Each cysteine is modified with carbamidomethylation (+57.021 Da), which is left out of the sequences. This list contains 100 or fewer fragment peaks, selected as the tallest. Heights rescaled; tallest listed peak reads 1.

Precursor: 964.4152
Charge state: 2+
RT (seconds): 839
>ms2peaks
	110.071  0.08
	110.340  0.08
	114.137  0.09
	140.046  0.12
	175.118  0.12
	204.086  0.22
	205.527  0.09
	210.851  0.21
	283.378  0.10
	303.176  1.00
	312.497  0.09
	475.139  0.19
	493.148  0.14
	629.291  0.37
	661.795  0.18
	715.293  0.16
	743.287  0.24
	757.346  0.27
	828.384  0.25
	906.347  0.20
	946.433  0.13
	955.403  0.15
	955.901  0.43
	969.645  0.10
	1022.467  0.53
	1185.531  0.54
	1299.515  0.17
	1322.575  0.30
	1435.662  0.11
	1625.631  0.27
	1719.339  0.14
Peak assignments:
y1 +R 175.118
y2 +Q 303.176
y5 +PND 629.291
y7 +GA 757.346
y8 +A 828.384
y10 +GH 1022.467
y11 +Y 1185.531
y12 +H 1322.575
y12++ 661.795
y13 +L 1435.662
b4 493.148
b6 +LH 743.287
b7 +Y 906.347
b12 1299.515
b15 +PND 1625.631
b4-H2O 475.139
a6 715.293
p-H2O++ 955.403
p-NH3++ 955.901
imm. H 110.071
Peptide matches:
  CCATLHYGHAGAPNDQR - very strong
PTMs: only the fixed ones; Theoretical neutral mass: 1926.8213 Da; Error: -2.9 ppm; Matched intensity: 81%; Bond coverage: 9 of 16; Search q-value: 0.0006; Observed mass: 1926.816 Da

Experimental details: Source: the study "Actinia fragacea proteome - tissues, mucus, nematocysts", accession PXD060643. Derived from Actinia fragacea. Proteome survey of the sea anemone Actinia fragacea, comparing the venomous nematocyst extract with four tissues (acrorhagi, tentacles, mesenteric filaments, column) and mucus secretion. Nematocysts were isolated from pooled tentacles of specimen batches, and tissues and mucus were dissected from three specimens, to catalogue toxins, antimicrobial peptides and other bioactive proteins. Experimental condition: extract: SDT buffer protein extract, trypsin digest. Digestion enzyme: trypsin. Spectra were acquired on Q Exactive HF.